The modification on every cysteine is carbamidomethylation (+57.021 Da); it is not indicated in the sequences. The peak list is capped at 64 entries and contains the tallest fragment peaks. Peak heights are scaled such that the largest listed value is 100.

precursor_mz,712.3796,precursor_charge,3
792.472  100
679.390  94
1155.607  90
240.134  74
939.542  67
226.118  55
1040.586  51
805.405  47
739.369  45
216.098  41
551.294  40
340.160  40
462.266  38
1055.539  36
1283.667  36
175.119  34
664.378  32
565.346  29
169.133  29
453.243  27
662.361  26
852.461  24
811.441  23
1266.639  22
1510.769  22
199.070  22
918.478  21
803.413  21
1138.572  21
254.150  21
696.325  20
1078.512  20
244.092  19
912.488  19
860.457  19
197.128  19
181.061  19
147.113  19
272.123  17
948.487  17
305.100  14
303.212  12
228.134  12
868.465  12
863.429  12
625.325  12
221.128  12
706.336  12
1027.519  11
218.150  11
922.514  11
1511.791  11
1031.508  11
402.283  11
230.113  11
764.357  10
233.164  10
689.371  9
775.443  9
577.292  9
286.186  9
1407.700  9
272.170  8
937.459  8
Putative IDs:
1. AAEKPQNLQDTFLNYVRK (confident)
Modifications: none
Calculated monoisotopic mass: 2134.1171 Da
Error: -0.1 ppm
Intensity explained: 61%
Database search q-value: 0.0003
Residues whose order the peaks leave open: A1-E3, P5-Q6
Annotated peaks:
147.113,y1 +K
303.212,y2 +R
402.283,y3 +V
565.346,y4 +Y
679.390,y5 +N
792.472,y6 +L
939.542,y7 +F
1040.586,y8 +T
1155.607,y9 +D
1283.667,y10 +Q
868.465,y14²⁺
272.123,b3 +AAE
625.325,b6 +KPQ
739.369,b7 +N
852.461,b8 +L
286.186,y2-NH3
662.361,y5-NH3
775.443,y6-NH3
922.514,y7-NH3
1138.572,y9-NH3
1266.639,y10-NH3
240.134,b5-H2O²⁺
1078.512,b10-NH3
216.098,QD-CO internal
226.118,PQ internal
228.134,NL internal
244.092,QD internal
340.160,PQN internal
453.243,PQNL internal
696.325,PQNLQD internal

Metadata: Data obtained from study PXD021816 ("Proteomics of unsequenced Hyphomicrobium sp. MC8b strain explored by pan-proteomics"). This sample is of Hyphomicrobium sp. MC8b origin. Sample details: strain: MC8b; material: cells; medium: mineral minimal medium; time: exponential phase; genome: PRJEB40967. The proteins underwent trypsin digestion. Run on Q Exactive HF.